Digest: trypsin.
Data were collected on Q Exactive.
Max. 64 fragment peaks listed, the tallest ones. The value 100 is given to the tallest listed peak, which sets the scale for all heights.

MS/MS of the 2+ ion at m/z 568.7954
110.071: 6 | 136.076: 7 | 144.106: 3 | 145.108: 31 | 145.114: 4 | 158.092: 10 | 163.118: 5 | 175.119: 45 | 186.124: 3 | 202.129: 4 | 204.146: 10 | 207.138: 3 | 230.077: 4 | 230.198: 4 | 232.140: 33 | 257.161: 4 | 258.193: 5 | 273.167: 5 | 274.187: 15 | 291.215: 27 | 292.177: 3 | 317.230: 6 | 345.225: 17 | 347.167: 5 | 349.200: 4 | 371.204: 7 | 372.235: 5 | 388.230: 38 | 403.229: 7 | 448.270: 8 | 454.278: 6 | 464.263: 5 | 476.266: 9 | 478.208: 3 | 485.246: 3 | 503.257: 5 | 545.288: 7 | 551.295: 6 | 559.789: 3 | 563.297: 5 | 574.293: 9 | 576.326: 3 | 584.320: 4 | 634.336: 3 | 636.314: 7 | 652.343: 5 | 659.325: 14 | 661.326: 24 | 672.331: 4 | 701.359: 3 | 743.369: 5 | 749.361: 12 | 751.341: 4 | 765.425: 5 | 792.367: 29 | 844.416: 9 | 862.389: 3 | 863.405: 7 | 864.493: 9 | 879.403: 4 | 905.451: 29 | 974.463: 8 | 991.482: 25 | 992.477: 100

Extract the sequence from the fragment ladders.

Precursor: m/z 568.7954; charge: 2+; neutral mass: 1135.576 Da.

In the y series, reading runs from the C-terminus and begins at water plus a proton (19.018):
y1 175.119: +156.101 = R
y2 274.187: +99.068 = V
y3 388.230: +114.043 = N
y4 503.257: +115.027 = D
y5 574.293: +71.036 = A
y6 661.326: +87.033 = S
y7 792.367: +131.041 = M
y8 905.451: +113.084 = L/I
Mass difference, last y ion to MH+: 231.13 = S with the terminal +144.10

b ions in order from the N-terminus, measured from a proton (1.007):
b1 232.140: +231.133 = S with the terminal +144.10
b2 345.225: +113.085 = L/I
b3 476.266: +131.041 = M
b4 563.297: +87.031 = S
b5 634.336: +71.039 = A
b6 749.361: +115.025 = D
b7 863.405: +114.044 = N
Spacing between the final b ion and MH+ minus water: 255.17 = a gap that may be R + V (this step gives no order)

Match = [iTRAQ4plex]-SLMSADNVR, mass (calc.) = 1135.578 Da. Caveat: nothing in these steps tells L from I.

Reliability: confident
Labelled peaks: cleaved tag = 145.11 | y(1)-17 = 158.09 | y(1) = 175.12 | a(1) = 204.15 | int. DN = 230.08 | b(1) = 232.14 | y(2)-17 = 257.16 | y(2) = 274.19 | a(2) = 317.23 | b(2) = 345.23 | y(3)-17 = 371.20 | y(3) = 388.23 | a(3) = 448.27 | b(3) = 476.27 | y(4)-18 = 485.25 | y(4) = 503.26 | b(4)-18 = 545.29 | prec-18^2 = 559.79 | b(4) = 563.30 | y(5) = 574.29 | b(5) = 634.34 | y(6) = 661.33 | b(6) = 749.36 | y(7) = 792.37 | b(7) = 863.41 | y(8) = 905.45